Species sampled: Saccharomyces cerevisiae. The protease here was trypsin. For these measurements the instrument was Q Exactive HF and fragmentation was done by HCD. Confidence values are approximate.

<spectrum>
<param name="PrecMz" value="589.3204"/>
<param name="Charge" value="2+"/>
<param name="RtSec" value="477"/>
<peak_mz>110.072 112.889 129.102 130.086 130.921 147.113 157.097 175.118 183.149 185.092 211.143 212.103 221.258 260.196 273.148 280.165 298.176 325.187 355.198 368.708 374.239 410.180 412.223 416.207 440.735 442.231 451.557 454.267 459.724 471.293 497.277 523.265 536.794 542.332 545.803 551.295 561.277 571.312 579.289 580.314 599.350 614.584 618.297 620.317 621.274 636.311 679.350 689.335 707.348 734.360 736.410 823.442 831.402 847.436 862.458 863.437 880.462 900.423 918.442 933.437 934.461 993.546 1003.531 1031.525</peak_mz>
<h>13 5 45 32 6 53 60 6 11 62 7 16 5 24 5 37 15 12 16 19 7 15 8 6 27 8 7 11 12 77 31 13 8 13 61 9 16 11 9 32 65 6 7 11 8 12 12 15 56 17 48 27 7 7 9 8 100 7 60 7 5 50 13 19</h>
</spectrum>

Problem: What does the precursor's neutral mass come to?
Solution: In daltons, 1176.626, from (m/z − 1.00728) × 2.

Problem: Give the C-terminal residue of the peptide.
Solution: K, that is, lysine.

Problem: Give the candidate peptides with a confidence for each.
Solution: SPLGSHGAPNLK [99%]

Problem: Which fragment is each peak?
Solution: 110.07 immonium H; 129.10 y1-H2O; 130.09 y1-NH3; 147.11 y1; 157.10 a2; 183.15 internal PL-CO; 185.09 b2; 211.14 internal PL; 212.10 internal PN; 260.20 y2; 280.17 b3-H2O; 298.18 b3; 325.19 internal PNL; 355.20 b4; 368.71 y7²⁺; 374.24 y3; 412.22 y8²⁺; 440.74 y9²⁺; 442.23 b5; 454.27 y4-NH3; 459.72 b10²⁺; 471.29 y4; 497.28 y10²⁺; 536.79 y11-H2O²⁺; 542.33 y5; 545.80 y11²⁺; 551.30 a6; 561.28 b6-H2O; 579.29 b6; 580.31 precursor-H2O²⁺; 599.35 y6; 618.30 b7-H2O; 636.31 b7; 679.35 a8; 689.34 b8-H2O; 707.35 b8; 736.41 y7; 823.44 y8; 862.46 y9-H2O; 863.44 y9-NH3; 880.46 y9; 918.44 b10; 993.55 y10; 1003.53 a11; 1031.53 b11

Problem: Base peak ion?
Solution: The ion y9 accounts for m/z 880.462: the last 9 residues (GSHGAPNLK), charge 1+.